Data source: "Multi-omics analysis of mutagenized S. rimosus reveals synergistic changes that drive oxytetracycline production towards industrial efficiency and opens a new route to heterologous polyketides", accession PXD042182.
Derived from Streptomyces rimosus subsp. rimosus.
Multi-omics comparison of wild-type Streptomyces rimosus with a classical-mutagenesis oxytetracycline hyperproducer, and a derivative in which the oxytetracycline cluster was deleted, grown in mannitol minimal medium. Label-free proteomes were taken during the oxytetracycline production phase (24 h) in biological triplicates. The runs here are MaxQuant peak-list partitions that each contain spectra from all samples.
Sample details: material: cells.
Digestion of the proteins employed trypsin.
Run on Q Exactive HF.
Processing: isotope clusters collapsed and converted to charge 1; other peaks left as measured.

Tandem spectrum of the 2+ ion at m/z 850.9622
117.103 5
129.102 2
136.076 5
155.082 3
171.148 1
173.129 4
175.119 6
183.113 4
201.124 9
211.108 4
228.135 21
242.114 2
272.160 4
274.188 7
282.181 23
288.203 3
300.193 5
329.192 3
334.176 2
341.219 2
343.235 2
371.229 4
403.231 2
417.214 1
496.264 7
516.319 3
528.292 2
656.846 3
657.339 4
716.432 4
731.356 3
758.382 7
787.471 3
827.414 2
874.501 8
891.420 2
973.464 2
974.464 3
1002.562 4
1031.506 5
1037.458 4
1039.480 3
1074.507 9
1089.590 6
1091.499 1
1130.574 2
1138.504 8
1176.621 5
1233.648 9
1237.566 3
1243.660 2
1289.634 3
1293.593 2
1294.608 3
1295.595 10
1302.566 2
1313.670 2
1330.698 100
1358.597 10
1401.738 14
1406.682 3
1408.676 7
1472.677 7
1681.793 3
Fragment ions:
175.12: y1+
274.19: y2+
403.23: y3+
516.32: y4+
716.43: y6+
787.47: y7+
874.50: y8+
1002.56: y9+
1089.59: y10+
1176.62: y11+
1233.65: y12+
1330.70: y13+
1401.74: y14+
201.12: b2+
300.19: b3+
371.23: b4+
1313.67: y13-NH3+
656.85: y13-H2O++
657.34: y13-NH3++
183.11: b2-H2O+
282.18: b3-H2O+
173.13: a2+
343.24: a4+
155.08: int. PG
242.11: int. PGS
272.16: int. TVA
Top candidate: VTVAPGSSQSATVIEVR (very high)
Modifications: none; Precursor mass error: -0.4 ppm; Backbone bonds with an ion: 14 of 16; Source protein: Bifunctional uridylyltransferase/uridylyl-removing enzyme (glnD, A0ABY3YYZ4); Measured neutral mass: 1699.910 Da; Stretches of unproven order: V1-T2, T12-V13